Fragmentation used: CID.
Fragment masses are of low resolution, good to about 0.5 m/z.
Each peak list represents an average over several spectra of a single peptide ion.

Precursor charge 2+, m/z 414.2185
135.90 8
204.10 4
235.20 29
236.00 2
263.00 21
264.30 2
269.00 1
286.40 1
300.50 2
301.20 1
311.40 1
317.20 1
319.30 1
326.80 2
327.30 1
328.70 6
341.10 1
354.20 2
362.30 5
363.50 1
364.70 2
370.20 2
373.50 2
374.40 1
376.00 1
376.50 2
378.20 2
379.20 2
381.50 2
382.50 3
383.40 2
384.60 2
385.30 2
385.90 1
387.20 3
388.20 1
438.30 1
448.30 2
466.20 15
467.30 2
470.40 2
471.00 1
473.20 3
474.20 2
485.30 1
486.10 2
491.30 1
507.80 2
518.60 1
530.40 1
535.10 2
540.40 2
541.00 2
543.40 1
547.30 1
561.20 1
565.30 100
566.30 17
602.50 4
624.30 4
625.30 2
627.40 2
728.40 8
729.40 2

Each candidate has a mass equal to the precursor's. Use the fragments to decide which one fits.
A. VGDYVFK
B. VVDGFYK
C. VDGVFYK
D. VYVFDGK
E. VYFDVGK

Answer: D

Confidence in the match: confident
Peaks accounted for: y2 204.10 | y4 466.20 | y5 565.30 | y6 728.40 | b2 263.00 | b3 362.30 | b5 624.30 | a2 235.20 | imm(Y) 135.90 | y4 M+1 467.30 | y5 M+1 566.30 | b5 M+1 625.30 | y6 M+1 729.40